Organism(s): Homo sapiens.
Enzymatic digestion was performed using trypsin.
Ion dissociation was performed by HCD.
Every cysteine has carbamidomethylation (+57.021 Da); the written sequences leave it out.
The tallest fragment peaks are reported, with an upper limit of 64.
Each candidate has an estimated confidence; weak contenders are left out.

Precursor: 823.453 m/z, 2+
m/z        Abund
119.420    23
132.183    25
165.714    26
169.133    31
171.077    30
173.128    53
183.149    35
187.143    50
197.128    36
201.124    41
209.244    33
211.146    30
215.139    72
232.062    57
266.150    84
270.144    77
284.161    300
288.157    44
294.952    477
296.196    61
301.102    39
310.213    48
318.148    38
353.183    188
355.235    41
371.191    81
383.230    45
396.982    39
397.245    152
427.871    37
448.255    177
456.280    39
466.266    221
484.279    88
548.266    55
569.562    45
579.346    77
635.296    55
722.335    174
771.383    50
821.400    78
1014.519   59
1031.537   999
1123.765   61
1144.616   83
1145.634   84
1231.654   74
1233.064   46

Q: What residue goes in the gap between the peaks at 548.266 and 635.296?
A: Subtraction gives 87.030, which matches the residue mass of serine (S) (87.032).

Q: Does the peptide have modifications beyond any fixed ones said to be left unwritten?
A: The answer is no.

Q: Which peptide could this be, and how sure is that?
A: ITSLSLPIVSSSEANK, secure

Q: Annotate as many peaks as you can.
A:
548.266 → y5
635.296 → y6
722.335 → y7
821.400 → y8
1031.537 → y10
1144.616 → y11
1231.654 → y12
215.139 → b2
1014.519 → y10-NH3
197.128 → b2-H2O
284.161 → b3-H2O
397.245 → b4-H2O
484.279 → b5-H2O
187.143 → a2
173.128 → internal SL-CO
183.149 → internal LP-CO
201.124 → internal SL
211.146 → internal LP
270.144 → internal SLS-H2O
288.157 → internal SLS
310.213 → internal PIV

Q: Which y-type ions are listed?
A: y5, y6, y7, y8, y10, y11 and y12.